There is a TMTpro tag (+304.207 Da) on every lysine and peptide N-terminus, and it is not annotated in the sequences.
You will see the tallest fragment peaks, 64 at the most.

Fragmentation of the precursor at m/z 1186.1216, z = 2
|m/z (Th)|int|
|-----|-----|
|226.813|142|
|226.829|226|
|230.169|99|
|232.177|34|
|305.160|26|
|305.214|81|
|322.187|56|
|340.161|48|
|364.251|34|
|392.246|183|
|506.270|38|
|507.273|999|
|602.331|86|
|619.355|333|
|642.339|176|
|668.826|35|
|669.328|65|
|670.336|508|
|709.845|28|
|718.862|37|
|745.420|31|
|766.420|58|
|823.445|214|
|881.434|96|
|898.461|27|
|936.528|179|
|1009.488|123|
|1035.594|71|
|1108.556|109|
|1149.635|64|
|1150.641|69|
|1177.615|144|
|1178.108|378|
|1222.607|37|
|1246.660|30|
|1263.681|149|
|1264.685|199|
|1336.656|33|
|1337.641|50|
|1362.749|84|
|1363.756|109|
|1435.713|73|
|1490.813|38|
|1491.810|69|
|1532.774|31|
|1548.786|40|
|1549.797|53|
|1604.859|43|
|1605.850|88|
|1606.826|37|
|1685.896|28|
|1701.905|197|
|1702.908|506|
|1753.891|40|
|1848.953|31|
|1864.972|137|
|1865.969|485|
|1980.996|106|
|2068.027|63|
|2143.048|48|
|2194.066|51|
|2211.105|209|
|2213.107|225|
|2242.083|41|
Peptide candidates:
* SDYPNQVNNVLGFPSIFR | high, 99%
PTMs: only the fixed ones; Chemical formula: C102[13C]7H164N26[15N]2O31; Error: -0.3 ppm; Intensity explained: 65%; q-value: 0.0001
Matched peaks: 322.187 is y2 | 619.355 is y5 | 766.420 is y6 | 823.445 is y7 | 936.528 is y8 | 1035.594 is y9 | 1149.635 is y10 | 1263.681 is y11 | 1362.749 is y12 | 1490.813 is y13 | 1604.859 is y14 | 1701.905 is y15 | 1864.972 is y16 | 392.246 is b1 | 507.273 is b2 | 670.336 is b3 | 881.434 is b5 | 1009.488 is b6 | 1108.556 is b7 | 1222.607 is b8 | 1336.656 is b9 | 1435.713 is b10 | 1548.786 is b11 | 305.160 is y2-NH3 | 602.331 is y5-NH3 | 1246.660 is y11-NH3 | 364.251 is a1 | 642.339 is a3 | 1177.615 is precursor-NH3(2+) | 340.161 is int(PNQ) | 305.214 is tag ion | 1150.641 is y10 iso1 | 1178.108 is precursor-NH3(2+) iso1 | 1264.685 is y11 iso1 | 1363.756 is y12 iso1 | 1549.797 is b11 iso1

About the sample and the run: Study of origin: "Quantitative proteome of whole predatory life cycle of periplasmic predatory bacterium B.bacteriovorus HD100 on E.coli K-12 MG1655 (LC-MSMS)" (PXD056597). The sample comes from Bdellovibrio bacteriovorus HD100. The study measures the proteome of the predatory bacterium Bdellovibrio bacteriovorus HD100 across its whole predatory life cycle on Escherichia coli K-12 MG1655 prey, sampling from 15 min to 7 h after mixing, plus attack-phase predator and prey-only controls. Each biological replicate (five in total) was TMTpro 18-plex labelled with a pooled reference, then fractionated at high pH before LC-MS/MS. Conditions of this sample: strain: HD100 and K-12 MG1655; material: cell pellet; genotype: wild type; medium: Ca/HEPES buffer. The digestion used trypsin. The measurements were made on Orbitrap Fusion Lumos.